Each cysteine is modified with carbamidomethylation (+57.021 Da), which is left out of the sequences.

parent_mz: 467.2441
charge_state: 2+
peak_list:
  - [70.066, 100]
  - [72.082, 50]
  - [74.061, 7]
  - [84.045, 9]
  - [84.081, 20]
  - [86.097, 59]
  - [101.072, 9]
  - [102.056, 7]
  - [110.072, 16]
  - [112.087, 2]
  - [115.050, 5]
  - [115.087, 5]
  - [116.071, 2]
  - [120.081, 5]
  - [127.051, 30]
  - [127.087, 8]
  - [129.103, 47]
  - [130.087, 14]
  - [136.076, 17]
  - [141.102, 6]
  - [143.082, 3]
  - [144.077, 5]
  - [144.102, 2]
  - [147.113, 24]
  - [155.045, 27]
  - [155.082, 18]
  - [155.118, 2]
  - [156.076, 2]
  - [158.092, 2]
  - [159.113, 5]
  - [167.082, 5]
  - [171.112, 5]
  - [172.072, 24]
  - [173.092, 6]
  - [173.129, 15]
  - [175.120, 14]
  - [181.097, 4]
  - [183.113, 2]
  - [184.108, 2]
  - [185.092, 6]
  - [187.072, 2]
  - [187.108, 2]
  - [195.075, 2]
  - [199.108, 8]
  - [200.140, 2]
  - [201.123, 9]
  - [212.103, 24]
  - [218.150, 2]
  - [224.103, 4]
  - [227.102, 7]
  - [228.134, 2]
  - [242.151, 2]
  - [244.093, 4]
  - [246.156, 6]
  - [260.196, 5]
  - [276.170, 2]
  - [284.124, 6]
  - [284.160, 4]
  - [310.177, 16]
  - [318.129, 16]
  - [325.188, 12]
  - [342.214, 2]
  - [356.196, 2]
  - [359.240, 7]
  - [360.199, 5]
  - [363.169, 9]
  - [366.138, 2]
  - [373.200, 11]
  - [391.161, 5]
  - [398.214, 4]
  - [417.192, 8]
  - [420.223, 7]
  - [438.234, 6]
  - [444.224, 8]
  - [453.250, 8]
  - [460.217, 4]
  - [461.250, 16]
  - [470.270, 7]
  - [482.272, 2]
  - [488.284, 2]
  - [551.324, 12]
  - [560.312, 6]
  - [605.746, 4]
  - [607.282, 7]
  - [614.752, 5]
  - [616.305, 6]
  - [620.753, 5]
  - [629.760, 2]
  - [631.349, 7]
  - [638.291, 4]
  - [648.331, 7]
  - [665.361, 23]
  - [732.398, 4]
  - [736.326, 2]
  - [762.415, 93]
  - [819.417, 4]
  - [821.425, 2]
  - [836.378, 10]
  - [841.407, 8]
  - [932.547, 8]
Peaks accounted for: 147.113: y1 +K, 310.177: y2 +Y, 438.234: y3 +Q, 551.324: y4 +L, 665.361: y5 +N, 762.415: y6 +P, 172.072: b2 +GN, 129.103: y1-H2O, 130.087: y1-NH3, 420.223: y3-H2O, 648.331: y5-NH3, 373.200: y6-NH3(2+), 155.045: b2-NH3, 366.138: b4-NH3, 607.282: b6-NH3, 144.077: a2, 184.108: int NP-CO, 200.140: int NL-CO, 212.103: int NP, 228.134: int NL, 242.151: int LQ, 325.188: int PNL, 356.196: int NLQ, 616.305: int PNLQY, 70.066: imm. P, 84.045: imm. Q-NH3, 84.081: imm. K-NH3, 86.097: imm. L/I, 101.072: imm. Q, 136.076: imm. Y
Suggested sequence: GNPNLQYK
Posterior probability: 99%
Molecular formula: C41H64N12O13 | Precursor error: +2.2 ppm | Cleavages seen: 6 of 7 | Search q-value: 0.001 | Protein match: catechol O-methyltransferase (SMACR_03043, A0A8S8ZNT0) | Organism: Sordaria macrospora | Neutral mass: 932.474 Da

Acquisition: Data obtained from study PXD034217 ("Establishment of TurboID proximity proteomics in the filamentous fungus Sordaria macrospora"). The sample material stems from Sordaria macrospora. The sample: material: mycelium; medium: Sordaria Westergaard's medium with 50 nM biotin and 40 mg/L arginine; time: 4 days growth; treatment: biotin boost 10 µM, 30 min; extract: biotin affinity purification (Strep-Tactin). Digestion: trypsin. The measurements were made on Q Exactive HF. Multiply charged fragments may be listed at their singly charged m/z, since the data were charge-deconvoluted.